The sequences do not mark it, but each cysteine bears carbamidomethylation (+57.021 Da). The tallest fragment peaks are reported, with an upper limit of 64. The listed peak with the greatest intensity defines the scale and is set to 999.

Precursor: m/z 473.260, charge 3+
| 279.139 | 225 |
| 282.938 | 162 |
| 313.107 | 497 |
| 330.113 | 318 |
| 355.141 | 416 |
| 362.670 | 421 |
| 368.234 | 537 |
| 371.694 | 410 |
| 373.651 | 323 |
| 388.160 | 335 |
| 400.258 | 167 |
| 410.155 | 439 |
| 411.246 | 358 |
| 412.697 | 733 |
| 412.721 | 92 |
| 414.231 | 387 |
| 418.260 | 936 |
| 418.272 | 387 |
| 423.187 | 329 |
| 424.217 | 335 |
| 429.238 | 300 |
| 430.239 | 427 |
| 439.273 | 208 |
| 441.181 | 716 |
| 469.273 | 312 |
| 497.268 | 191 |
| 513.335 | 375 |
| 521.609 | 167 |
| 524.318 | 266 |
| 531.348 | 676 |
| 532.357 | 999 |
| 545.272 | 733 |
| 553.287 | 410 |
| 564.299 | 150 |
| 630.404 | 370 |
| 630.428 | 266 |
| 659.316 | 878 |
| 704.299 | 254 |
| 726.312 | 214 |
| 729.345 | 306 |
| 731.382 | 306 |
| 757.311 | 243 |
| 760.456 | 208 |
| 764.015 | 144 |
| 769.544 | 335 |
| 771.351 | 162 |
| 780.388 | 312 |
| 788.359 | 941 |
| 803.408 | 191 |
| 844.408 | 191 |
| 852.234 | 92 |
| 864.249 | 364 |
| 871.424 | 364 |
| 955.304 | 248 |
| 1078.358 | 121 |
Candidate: KGLDMNEVLSLAK
ID confidence: near certain, 99%
Backbone bonds with an ion: 6 of 12
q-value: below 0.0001
Measured neutral mass: 1416.758 Da
Order not fixed by the main ion series: K1-D4, S10-K13
Matched peaks: y(4)-18 at 400.258, b(4) at 414.231, y(4) at 418.260, y(5)-18 at 513.335, y(5) at 531.348, b(5) at 545.272, b(6) at 659.316, b(7) at 788.359

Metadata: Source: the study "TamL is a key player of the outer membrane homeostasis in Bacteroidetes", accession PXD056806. The sample material stems from Flavobacterium johnsoniae. Sample conditions: medium: CYE medium. Protease: trypsin. Measured on timsTOF Pro.